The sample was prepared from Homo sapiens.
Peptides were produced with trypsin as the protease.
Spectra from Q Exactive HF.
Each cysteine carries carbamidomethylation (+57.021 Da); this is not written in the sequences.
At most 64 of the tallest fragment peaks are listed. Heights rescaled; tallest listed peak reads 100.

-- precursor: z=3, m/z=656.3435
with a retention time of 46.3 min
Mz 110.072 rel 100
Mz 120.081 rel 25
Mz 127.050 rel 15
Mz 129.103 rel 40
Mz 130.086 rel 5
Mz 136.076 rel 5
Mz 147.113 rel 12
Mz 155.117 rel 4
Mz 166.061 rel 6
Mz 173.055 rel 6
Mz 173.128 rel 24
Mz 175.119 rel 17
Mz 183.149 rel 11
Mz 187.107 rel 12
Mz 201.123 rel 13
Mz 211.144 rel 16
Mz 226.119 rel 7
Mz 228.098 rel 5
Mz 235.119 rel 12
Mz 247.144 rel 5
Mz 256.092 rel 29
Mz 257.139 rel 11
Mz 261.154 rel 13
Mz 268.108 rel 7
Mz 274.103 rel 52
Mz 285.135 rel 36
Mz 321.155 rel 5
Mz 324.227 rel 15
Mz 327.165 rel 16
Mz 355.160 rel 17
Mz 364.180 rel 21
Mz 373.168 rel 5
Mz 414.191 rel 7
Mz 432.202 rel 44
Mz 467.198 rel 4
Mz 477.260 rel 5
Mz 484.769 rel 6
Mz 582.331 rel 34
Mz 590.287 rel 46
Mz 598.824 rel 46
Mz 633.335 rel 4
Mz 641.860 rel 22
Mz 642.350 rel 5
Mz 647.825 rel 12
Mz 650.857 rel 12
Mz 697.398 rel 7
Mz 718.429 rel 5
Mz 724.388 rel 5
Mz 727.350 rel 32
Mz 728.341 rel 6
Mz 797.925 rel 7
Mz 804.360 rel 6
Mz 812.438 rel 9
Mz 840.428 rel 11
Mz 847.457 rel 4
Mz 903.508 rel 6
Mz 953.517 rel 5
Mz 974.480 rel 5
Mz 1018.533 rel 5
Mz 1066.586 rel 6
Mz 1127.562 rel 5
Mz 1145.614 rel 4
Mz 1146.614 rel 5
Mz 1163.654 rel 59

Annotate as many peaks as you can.
147.113 is y1 +K; 261.154 is y2 +N; 590.287 is y6; 727.350 is y7 +H; 364.180 is y7++; 840.428 is y8 +I; 953.517 is y9 +L; 477.260 is y9++; 1066.586 is y10 +L; 1163.654 is y11 +P; 582.331 is y11++; 650.857 is y12++ +H; 724.388 is y13++ +F; 797.925 is y14++ +F; 847.457 is y15++ +V; 173.055 is b2 +GD; 274.103 is b3 +T; 373.168 is b4 +V; 804.360 is b7 +FFH; 129.103 is y1-H2O; 130.086 is y1-NH3; 1146.614 is y11-NH3; 641.860 is y12-H2O++; 642.350 is y12-NH3++; 256.092 is b3-H2O; 355.160 is b4-H2O; 173.128 is int(TV-CO); 183.149 is int(PL-CO); 201.123 is int(TV); 211.144 is int(PL); 235.119 is int(HP); 247.144 is int(VF); 257.139 is int(FH-CO); 285.135 is int(FH); 324.227 is int(PLL); 432.202 is int(FFH); 110.072 is immonium H; 120.081 is immonium F

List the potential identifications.
1. GDTVFFHPLLIHGSGQNK - 99%

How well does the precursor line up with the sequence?
The computed m/z is 656.3426; the error is therefore +1.3 ppm.

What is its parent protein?
Phytanoyl-CoA dioxygenase, peroxisomal (PHYH, O14832), residues 253 to 270.

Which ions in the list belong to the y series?
y1, y2, y6, y7, y8, y9, y10, y11, y12, y13, y14 and y15.

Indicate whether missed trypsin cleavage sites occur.
No site was missed.